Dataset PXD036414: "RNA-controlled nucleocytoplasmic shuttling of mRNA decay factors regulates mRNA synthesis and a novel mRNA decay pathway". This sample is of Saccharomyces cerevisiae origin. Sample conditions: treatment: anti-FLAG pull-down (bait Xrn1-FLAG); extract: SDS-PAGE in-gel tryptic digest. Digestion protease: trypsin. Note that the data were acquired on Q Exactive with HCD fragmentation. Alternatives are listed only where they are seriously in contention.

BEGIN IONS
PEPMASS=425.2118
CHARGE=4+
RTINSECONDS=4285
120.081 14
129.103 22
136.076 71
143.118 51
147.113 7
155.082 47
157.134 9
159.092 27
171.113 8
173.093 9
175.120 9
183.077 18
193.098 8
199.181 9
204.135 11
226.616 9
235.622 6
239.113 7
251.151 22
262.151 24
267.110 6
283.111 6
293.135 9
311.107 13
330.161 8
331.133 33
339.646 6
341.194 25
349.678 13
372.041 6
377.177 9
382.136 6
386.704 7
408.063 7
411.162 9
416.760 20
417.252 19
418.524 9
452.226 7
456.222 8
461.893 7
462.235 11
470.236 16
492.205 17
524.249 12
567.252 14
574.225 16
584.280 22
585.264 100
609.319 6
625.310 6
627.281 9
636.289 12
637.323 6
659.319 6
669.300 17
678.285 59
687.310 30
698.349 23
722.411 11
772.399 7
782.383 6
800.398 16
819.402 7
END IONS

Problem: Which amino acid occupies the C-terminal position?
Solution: Lysine, K.

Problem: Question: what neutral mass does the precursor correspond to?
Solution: 1696.818 Da = 4 × (m/z − 1.00728).

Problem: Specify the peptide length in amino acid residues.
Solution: Length: 15 residues.

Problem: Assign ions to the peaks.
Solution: [(129.10, "y1-H2O"), (136.08, "Y immonium"), (147.11, "y1"), (173.09, "a2"), (183.08, "b2-H2O"), (204.14, "y2"), (226.62, "y4-H2O^2"), (235.62, "y4^2"), (293.14, "y5^2"), (341.19, "y3"), (349.68, "y6^2"), (382.14, "N[+0.9840]EH internal"), (411.16, "HTDG internal"), (452.23, "y4-H2O"), (470.24, "y4"), (567.25, "y5-H2O"), (585.26, "y5"), (627.28, "y11-H2O^2"), (636.29, "y11^2"), (698.35, "y6"), (819.40, "b8-H2O")]

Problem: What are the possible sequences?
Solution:
1. EALLHTDGYIN[+0.9840]EHGK - 99%

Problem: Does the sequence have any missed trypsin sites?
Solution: It has none.

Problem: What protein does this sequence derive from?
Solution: 5'-3' exoribonuclease 1 (XRN1, P22147), residues 315 to 329.